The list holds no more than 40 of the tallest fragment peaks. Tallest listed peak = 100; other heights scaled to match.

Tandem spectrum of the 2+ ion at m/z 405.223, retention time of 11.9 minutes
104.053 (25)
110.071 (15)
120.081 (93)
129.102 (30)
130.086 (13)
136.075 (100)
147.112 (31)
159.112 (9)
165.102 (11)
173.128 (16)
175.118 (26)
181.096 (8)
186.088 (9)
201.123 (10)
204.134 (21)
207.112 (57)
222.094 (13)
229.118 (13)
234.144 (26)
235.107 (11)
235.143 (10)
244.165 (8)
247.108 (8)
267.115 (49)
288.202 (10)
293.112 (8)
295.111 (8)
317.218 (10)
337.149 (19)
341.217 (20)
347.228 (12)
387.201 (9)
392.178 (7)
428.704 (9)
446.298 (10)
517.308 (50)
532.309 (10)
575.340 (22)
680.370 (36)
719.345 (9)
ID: AYEVISK [0.95]
PTMs: none | Calculated mass: 808.4331 Da | Bonds covered: 5 of 6 | Measured neutral mass: 808.431 Da | Order taken from the database: A1-Y2
Assigned peaks: imm(Y) (136.075), a2 (207.112), y1 (147.112), y1-H2O (129.102), y2 (234.144), y5 (575.340), y1-NH3 (130.086), y3 (347.228), b2 (235.107), y4 (446.298), internal YEV (392.178)

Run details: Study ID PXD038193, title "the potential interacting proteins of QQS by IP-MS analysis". Organism of origin: Arabidopsis thaliana. Sample conditions: material: anthers; time: flower stage 12-15; genotype: wild type; extract: anti-FLAG immunoprecipitation. The proteins were cleaved with trypsin. Peptides were fragmented with HCD and the spectra were recorded on LTQ.